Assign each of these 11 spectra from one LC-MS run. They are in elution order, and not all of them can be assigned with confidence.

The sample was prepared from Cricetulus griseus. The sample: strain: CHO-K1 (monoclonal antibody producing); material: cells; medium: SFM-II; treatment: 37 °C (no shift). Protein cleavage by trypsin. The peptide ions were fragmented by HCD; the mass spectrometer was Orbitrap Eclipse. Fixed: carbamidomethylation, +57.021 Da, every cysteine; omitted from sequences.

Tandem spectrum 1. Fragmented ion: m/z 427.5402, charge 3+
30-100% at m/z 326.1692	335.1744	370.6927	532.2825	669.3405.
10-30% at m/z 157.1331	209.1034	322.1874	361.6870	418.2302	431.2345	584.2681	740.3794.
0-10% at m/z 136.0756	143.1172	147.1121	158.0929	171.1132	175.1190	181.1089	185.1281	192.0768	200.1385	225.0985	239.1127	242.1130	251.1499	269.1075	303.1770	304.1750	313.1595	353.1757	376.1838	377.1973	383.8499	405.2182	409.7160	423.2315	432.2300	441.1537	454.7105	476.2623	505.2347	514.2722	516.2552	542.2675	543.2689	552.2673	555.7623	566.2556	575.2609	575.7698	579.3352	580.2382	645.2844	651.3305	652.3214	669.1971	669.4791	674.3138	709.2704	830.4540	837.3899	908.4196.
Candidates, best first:
#1 LGTTAKEEM[Oxidation]ER (confidence 90%)
Elemental formula: C51H89N15O21S
Calculated monoisotopic mass: 1279.6078 Da
Precursor neutral mass: 1279.599 Da
Interpreted peaks:
143.1172 → a2
158.0929 → y1-NH3
171.1132 → b2
175.1190 → y1
454.7105 → y7^2+
505.2347 → y8^2+
552.2673 → y10-CH4SO^2+
555.7623 → y9^2+
575.2609 → y10-H2O^2+
580.2382 → y4
584.2681 → y10^2+
645.2844 → y5-CH4SO
837.3899 → y6
908.4196 → y7

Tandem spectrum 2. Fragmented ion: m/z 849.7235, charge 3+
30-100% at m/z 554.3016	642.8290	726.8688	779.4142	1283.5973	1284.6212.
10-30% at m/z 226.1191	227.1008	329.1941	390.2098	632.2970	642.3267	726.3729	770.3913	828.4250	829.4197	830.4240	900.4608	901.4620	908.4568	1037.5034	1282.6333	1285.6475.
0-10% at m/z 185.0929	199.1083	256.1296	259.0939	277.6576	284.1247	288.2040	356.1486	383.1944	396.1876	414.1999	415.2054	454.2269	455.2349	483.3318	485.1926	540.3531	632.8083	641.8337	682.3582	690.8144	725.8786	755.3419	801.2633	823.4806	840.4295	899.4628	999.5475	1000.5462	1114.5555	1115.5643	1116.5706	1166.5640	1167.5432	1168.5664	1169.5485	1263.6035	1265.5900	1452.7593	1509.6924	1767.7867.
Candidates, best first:
#1 KLAGLGPGEDDDDPEEEPQPQGPR as its M+1 isotope (confidence 99%)
Elemental formula: C106H164N30O43
Calculated monoisotopic mass: 2545.1569 Da
Precursor neutral mass: 2546.149 Da (M+1 peak)
Interpreted peaks:
226.1191 → int(PQ)
259.0939 → int(EE)
277.6576 → y5^2+
284.1247 → int(PGE)
329.1941 → y3
356.1486 → int(PEE)
390.2098 → y7^2+
483.3318 → b5
485.1926 → int(PEEE)
540.3531 → b6
554.3016 → y5
632.2970 → y11^2+
682.3582 → y6
690.8144 → b14^2+
755.3419 → b15^2+
779.4142 → y7
823.4806 → b9
908.4568 → y8
1037.5034 → y9
1166.5640 → y10
1168.5664 → b12
1263.6035 → y11
1283.5973 → b13
1509.6924 → b15
1767.7867 → b17

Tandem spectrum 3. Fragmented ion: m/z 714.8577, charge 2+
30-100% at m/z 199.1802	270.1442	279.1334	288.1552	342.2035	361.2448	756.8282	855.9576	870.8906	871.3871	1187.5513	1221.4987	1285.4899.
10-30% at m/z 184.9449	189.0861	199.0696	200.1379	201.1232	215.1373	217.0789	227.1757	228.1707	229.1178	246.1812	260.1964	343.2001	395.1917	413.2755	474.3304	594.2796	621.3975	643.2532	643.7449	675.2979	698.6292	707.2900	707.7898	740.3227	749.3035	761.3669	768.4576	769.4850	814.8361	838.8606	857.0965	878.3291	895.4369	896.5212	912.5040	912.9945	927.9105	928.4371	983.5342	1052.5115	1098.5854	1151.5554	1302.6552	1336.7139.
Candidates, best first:
#1 DTNN[Deamidated]SQFFITLK (confidence 60%)
#2 DTNNSQFFITLK as its M+1 isotope (confidence 20%)
#3 DTN[Deamidated]NSQFFITLK (confidence 5%)
Deamidation and a 13C precursor both add about 1 Da.
Precursor neutral mass: 1427.701 Da
Interpreted peaks, taking the likeliest candidate:
189.0861 → a2
199.0696 → b2-H2O
217.0789 → b2
260.1964 → y2
361.2448 → y3
474.3304 → y4
621.3975 → y5
768.4576 → y6
896.5212 → y7
1098.5854 → y9

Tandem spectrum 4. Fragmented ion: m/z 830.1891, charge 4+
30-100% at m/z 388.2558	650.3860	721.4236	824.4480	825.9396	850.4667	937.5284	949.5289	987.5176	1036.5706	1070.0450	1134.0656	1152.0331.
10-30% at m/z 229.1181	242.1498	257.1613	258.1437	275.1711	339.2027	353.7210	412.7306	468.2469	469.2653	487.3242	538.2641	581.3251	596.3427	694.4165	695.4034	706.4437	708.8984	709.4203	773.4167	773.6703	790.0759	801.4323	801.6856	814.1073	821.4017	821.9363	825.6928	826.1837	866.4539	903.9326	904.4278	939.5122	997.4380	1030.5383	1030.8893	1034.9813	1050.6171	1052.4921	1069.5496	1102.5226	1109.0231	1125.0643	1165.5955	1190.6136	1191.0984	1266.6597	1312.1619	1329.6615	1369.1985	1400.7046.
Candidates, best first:
#1 DIKPQLELIEDEEKLKETESVEAYVIQK as its M+1 isotope (confidence 99%)
Elemental formula: C147H242N34O52
Calculated monoisotopic mass: 3315.7337 Da
Precursor neutral mass: 3316.727 Da (M+1 peak)
Interpreted peaks:
229.1181 → b2
242.1498 → int(QL)
257.1613 → y2-H2O
258.1437 → y2-NH3
275.1711 → y2
339.2027 → b3-H2O
388.2558 → y3
412.7306 → b7^2+
468.2469 → int(PQLE)
469.2653 → b8^2+
487.3242 → y4
581.3251 → b10-H2O^2+
650.3860 → y5
694.4165 → int(PQLELI)
695.4034 → b6
721.4236 → y6
790.0759 → b20^3+
824.4480 → b7
825.6928 → prec-NH3^4+
825.9396 → prec-NH3^4+ 13C
826.1837 → prec-NH3^4+ 13C2
850.4667 → y7
937.5284 → b8
949.5289 → y8
987.5176 → y25^3+
1036.5706 → y9
1050.6171 → b9
1069.5496 → y18^2+
1070.0450 → y18^2+ 13C
1125.0643 → y19-H2O^2+
1134.0656 → y19^2+
1165.5955 → y10
1190.6136 → y20^2+
1266.6597 → y11

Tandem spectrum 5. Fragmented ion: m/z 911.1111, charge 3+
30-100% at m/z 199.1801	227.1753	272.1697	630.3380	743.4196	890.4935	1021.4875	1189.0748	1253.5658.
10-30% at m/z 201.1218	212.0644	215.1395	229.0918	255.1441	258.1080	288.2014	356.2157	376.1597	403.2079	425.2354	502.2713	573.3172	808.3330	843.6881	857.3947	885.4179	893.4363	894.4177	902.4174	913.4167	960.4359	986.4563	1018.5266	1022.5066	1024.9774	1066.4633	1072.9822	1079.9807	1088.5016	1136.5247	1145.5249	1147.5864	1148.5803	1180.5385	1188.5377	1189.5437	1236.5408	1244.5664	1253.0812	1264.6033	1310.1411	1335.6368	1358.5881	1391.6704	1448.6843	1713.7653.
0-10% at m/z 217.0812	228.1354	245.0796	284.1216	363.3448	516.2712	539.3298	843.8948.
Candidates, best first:
#1 LLESLQEN[Deamidated]HFQEDEQFLGAVMPR (confidence 45%)
#2 LLESLQ[Deamidated]ENHFQEDEQFLGAVMPR (confidence 20%)
#3 LLESLQENHFQEDEQFLGAVMPR as its M+1 isotope (confidence 20%)
Precursor neutral mass: 2730.311 Da
Interpreted peaks, taking the likeliest candidate:
199.1801 → a2
201.1218 → int(SL)
217.0812 → int(ES)
227.1753 → b2
228.1354 → int(GAV)
255.1441 → y2-NH3
258.1080 → int(QE)
272.1697 → y2
356.2157 → b3
403.2079 → y3
425.2354 → b4-H2O
502.2713 → y4
573.3172 → y5
630.3380 → y6
743.4196 → y7
857.3947 → b14^2+
890.4935 → y8
893.4363 → y15-H2O^2+
902.4174 → y15^2+
1079.9807 → b18^2+
1088.5016 → y18^2+
1136.5247 → y19-NH3^2+
1147.5864 → y10
1148.5803 → y10 13C
1188.5377 → y20^2+
1244.5664 → y21-NH3^2+
1253.0812 → y21^2+
1391.6704 → y12
1713.7653 → b14

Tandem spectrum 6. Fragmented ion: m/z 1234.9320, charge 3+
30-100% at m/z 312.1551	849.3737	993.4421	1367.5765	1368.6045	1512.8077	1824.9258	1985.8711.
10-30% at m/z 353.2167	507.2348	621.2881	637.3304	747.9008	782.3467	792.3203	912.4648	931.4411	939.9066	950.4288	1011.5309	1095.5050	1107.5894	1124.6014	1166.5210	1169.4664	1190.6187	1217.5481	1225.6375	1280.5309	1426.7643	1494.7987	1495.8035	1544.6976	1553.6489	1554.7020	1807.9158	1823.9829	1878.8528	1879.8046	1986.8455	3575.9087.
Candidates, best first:
#1 QLLFSDHAVLTSLSPVDPVESVSNSETPMNSDTGK as its M+1 isotope (confidence 90%)
Elemental formula: C158H253N41O59S
Calculated monoisotopic mass: 3700.7778 Da
Precursor neutral mass: 3701.774 Da (M+1 peak)
Interpreted peaks:
312.1551 → int(PVD)
507.2348 → y5
621.2881 → y6
747.9008 → b14-H2O^2+
849.3737 → y8
912.4648 → b8
939.9066 → y18^2+
950.4288 → y9
1011.5309 → b9
1095.5050 → y21^2+
1107.5894 → b10-NH3
1124.6014 → b10
1166.5210 → y11
1225.6375 → b11
1280.5309 → y12
1367.5765 → y13
1494.7987 → b14-H2O
1495.8035 → b14-NH3
1512.8077 → b14
1553.6489 → y15
1823.9829 → b17
1878.8528 → y18

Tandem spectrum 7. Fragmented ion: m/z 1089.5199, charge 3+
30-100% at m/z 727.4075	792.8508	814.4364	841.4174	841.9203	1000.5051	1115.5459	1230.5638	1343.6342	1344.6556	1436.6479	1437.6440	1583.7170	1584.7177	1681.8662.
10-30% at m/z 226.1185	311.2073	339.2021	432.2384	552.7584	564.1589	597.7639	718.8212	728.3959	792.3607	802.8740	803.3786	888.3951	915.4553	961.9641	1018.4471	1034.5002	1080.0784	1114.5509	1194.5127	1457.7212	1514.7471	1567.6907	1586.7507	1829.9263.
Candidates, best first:
#1 QFRPPMGGYCLEFPAGLIDDGESPEAAALR as its M+2 isotope (confidence 90%)
Elemental formula: C144H218N38O45S2
Calculated monoisotopic mass: 3263.5380 Da
Precursor neutral mass: 3265.538 Da (M+2 peak)
Interpreted peaks:
226.1185 → int(PAG)
339.2021 → int(PAGL)
432.2384 → b3
597.7639 → b10^2+
718.8212 → b12^2+
727.4075 → y7
792.3607 → b13^2+
814.4364 → y8
841.4174 → y17^2+
841.9203 → y17^2+ 13C
1000.5051 → y10
1034.5002 → b9
1115.5459 → y11
1194.5127 → b10
1230.5638 → y12
1343.6342 → y13
1436.6479 → b12
1437.6440 → b12 13C
1583.7170 → b13
1584.7177 → b13 13C
1681.8662 → y17

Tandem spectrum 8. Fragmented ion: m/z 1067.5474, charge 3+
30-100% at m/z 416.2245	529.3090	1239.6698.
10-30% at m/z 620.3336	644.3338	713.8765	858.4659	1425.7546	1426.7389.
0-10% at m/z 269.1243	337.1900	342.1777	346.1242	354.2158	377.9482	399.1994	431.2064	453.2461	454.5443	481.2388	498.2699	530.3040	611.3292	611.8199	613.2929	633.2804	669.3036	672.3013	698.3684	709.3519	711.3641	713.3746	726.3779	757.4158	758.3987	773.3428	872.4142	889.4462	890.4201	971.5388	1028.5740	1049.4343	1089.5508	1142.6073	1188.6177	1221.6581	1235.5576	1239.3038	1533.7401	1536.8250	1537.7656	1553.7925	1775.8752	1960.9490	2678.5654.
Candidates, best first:
#1 GGLNGVDIYSLVTEDIQWPNGITLDIPSGR as its M+1 isotope (confidence 98%)
Elemental formula: C142H223N37O47
Calculated monoisotopic mass: 3198.6197 Da
Precursor neutral mass: 3199.620 Da (M+1 peak)
Interpreted peaks:
269.1243 → int(PNG)
342.1777 → b4
346.1242 → int(TED)
399.1994 → b5
416.2245 → y4
481.2388 → b6-NH3
498.2699 → b6
529.3090 → y5
611.3292 → y12-H2O^2+
611.8199 → y12-NH3^2+
613.2929 → b7
620.3336 → y12^2+
644.3338 → y6
709.3519 → b8-NH3
713.3746 → y13^2+
713.8765 → y13^2+ 13C
726.3779 → b8
757.4158 → y7
858.4659 → y8
872.4142 → b9-NH3
889.4462 → b9
971.5388 → y9
1028.5740 → y10
1089.5508 → b11
1142.6073 → y11
1188.6177 → b12
1221.6581 → y12-H2O
1239.6698 → y12
1425.7546 → y13
1533.7401 → b15
1553.7925 → y14
1960.9490 → b18

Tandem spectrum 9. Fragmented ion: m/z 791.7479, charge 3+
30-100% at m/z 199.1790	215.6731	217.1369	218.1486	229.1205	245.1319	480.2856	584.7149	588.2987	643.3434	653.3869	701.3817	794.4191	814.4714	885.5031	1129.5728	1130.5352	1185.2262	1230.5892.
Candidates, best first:
#1 MLLTEILLDVTDEEIYYVAK as its M+2 isotope (confidence 90%)
Elemental formula: C109H175N21O35S
Calculated monoisotopic mass: 2370.2280 Da
Precursor neutral mass: 2372.222 Da (M+2 peak)
Interpreted peaks:
217.1369 → a2
218.1486 → y2
245.1319 → b2
480.2856 → y4
588.2987 → b5
643.3434 → y5
701.3817 → b6
814.4714 → b7
1230.5892 → y10

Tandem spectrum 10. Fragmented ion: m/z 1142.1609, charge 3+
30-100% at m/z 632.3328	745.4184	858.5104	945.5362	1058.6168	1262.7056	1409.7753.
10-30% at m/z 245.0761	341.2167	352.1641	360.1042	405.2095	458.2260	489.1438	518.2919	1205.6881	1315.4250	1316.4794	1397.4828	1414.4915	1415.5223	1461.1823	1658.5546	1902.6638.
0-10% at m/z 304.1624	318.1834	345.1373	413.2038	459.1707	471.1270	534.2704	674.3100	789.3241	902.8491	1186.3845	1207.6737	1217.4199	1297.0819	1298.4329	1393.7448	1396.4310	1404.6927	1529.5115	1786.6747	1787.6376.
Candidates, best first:
#1 QTDISEDS[Phospho]DDEVDEDEIFGFISLLNLTER (confidence 85%)
#2 QTDIS[Phospho]EDSDDEVDEDEIFGFISLLNLTER (confidence 10%)
The site of the modification is ambiguous.
Elemental formula: C142H219N34O62P
Calculated monoisotopic mass: 3423.4767 Da
Precursor neutral mass: 3423.461 Da
Interpreted peaks, taking the likeliest candidate:
245.0761 → int(ED)
304.1624 → y2
318.1834 → int(IFG)
341.2167 → int(LLN)
345.1373 → b3
352.1641 → int(FGF)
360.1042 → int(DDE)
405.2095 → y3
458.2260 → b4
459.1707 → int(DDEV)
489.1438 → int(DEDE)
518.2919 → y4
632.3328 → y5
674.3100 → b6
745.4184 → y6
789.3241 → b7
858.5104 → y7
945.5362 → y8
1058.6168 → y9
1186.3845 → b10
1205.6881 → y10
1262.7056 → y11
1315.4250 → b11
1397.4828 → b12-NH3
1409.7753 → y12
1414.4915 → b12
1529.5115 → b13
1658.5546 → b14

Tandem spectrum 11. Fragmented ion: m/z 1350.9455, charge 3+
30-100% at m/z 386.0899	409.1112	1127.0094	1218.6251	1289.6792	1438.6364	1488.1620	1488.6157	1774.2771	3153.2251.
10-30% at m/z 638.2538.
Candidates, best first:
#1 GILGYTEDQVVSCDFNSDSHSSTFDAGAGIALNDNFVK (confidence 55%)
Precursor neutral mass: 4049.815 Da
Interpreted peaks:
1127.0094 → y22^2+
1218.6251 → y12
1289.6792 → y13
1438.6364 → y27^2+
1488.1620 → y28^2+
1774.2771 → y33^2+